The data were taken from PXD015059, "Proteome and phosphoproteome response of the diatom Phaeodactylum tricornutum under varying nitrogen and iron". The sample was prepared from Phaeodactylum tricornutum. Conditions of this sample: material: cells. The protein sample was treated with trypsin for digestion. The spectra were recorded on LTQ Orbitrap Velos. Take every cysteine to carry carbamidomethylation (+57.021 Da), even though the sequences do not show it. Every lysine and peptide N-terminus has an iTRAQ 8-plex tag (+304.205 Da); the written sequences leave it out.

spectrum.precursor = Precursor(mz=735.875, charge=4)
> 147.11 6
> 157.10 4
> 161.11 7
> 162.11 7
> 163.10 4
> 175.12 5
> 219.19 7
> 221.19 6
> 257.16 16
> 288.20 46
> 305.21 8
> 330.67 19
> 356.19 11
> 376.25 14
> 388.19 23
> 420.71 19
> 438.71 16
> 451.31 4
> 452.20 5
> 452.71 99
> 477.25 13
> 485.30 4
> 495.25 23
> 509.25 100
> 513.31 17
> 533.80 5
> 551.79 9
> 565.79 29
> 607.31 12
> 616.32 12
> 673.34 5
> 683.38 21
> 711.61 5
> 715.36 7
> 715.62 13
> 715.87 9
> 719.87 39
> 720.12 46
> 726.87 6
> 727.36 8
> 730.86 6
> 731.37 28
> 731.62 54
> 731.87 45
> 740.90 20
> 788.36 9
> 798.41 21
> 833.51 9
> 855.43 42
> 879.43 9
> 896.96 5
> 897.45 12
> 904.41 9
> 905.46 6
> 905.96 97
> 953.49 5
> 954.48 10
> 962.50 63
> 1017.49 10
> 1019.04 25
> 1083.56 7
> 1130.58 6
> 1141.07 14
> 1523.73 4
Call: AHM(ox)DELLTNDDSNVTKEDLR
Confidence in the match: near certain
Mods: oxidation on M3
Formula: C108[13C]14H202N34[15N]2O45S
Calculated monoisotopic mass: 2939.4756 Da
Explained intensity: 81%
Bonds covered: 13 of 19
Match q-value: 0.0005
Protein match: Nop domain-containing protein (PHATRDRAFT_19552, B7FW92)
Location: 127-146
Measured neutral mass: 2939.471 Da
Order not fixed by the main ion series: S12-D18
Ion assignments: y1 (175.12) | b2^2+ (257.16) | y2 (288.20) | whole tag (305.21) | b3^2+ (330.67) | b1 (376.25) | b4^2+ (388.19) | b5^2+ (452.71) | b6^2+ (509.25) | b2 (513.31) | b7^2+ (565.79) | b8-18^2+ (607.31) | b8^2+ (616.32) | b9^2+ (673.34) | y9^2+ (683.38) | p-64^4+ (719.87) | p-64^4+ isotope (720.12) | b10^2+ (730.86) | p-18^4+ (731.37) | p-17^4+ (731.62) | p-17^4+ isotope (731.87) | y10^2+ (740.90) | b11^2+ (788.36) | y11^2+ (798.41) | y12^2+ (855.43) | y13-18^2+ (896.96) | y13-17^2+ (897.45) | b5 (904.41) | y13^2+ (905.96) | y14-18^2+ (953.49) | y14^2+ (962.50) | b6 (1017.49) | y15^2+ (1019.04) | y16^2+ (1083.56) | b7 (1130.58) | y17^2+ (1141.07)